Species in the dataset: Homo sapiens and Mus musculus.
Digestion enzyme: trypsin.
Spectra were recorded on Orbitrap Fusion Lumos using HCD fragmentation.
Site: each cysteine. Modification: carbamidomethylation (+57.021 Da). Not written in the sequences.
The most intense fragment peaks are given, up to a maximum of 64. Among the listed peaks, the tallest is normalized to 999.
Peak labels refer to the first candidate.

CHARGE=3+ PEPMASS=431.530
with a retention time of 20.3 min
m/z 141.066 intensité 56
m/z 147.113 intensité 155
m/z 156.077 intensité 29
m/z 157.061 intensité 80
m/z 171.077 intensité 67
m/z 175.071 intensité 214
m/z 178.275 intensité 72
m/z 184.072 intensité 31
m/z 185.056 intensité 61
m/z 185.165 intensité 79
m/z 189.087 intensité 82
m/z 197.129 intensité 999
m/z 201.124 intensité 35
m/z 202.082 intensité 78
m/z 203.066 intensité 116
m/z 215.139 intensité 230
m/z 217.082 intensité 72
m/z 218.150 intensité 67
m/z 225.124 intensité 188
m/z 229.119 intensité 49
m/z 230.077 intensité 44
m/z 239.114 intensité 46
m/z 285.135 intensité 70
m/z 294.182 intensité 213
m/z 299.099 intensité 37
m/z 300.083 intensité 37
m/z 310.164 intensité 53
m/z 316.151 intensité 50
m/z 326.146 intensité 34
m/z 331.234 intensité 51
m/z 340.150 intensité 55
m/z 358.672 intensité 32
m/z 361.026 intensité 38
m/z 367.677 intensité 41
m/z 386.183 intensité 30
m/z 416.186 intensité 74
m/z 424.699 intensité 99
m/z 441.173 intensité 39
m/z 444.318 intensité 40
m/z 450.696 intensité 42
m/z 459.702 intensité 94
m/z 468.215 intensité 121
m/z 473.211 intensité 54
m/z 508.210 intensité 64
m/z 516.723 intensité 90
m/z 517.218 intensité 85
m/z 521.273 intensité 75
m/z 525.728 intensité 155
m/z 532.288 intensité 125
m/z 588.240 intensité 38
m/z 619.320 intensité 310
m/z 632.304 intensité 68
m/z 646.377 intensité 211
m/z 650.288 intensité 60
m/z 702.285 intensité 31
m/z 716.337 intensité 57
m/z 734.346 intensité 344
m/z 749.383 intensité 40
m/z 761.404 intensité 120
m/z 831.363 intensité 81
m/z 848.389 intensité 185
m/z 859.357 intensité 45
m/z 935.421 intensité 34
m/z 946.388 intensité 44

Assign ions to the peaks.
y1+ (147.113) | y2+ (294.182) | y4+ (532.288) | y5+ (619.320) | y5++ (310.164) | y6+ (734.346) | y6++ (367.677) | y7+ (848.389) | y7++ (424.699) | y8+ (935.421) | y8++ (468.215) | y9++ (525.728) | y6-H2O+ (716.337) | y6-H2O++ (358.672) | y7-NH3+ (831.363) | y7-NH3++ (416.186) | y8-NH3++ (459.702) | y9-H2O++ (516.723) | y9-NH3++ (517.218) | b2-H2O+ (225.124) | b3-H2O+ (340.150) | a2+ (215.139) | internal ST-H2O (171.077) | internal DS-CO (175.071) | internal SN-H2O (184.072) | internal DS-H2O (185.056) | internal ST (189.087) | internal LD-CO (201.124) | internal SN (202.082) | internal DS (203.066) | internal LD (229.119) | internal ND (230.077) | internal TH (239.114) | internal HF (285.135) | internal LDS (316.151) | internal STH (326.146) | internal THF (386.183) | internal DSTH (441.173) | internal STHF (473.211)

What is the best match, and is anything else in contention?
ELDSNDSTHFK
P(correct): 99%